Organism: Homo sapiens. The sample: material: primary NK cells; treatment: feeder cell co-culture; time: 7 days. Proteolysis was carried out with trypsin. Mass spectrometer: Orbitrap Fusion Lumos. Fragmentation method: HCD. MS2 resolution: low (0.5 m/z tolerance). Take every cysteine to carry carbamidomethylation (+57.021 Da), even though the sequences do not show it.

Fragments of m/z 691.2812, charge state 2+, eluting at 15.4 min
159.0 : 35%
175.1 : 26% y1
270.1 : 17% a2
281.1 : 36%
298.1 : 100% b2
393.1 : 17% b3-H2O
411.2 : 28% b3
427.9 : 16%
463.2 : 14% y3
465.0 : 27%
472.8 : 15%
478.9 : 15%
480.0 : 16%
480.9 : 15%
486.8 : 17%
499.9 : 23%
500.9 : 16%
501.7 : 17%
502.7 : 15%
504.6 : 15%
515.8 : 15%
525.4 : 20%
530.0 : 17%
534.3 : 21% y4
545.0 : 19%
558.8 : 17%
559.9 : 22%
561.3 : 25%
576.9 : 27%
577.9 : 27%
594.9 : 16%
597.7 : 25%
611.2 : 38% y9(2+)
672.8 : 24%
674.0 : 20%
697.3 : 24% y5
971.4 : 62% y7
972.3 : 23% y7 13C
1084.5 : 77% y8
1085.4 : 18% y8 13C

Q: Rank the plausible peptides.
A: {"CHLCNYACQR": "99%"}

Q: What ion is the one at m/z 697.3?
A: Assignment for m/z 697.3: y5, i.e. the last 5 residues (YACQR), charge 1+.

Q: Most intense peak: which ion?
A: The identity of the m/z 298.1 peak is b2: the first 2 residues (CH), charge 1+.

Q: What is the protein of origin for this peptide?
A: Zinc finger protein Aiolos (IKZF3, Q9UKT9), residues 176 to 185.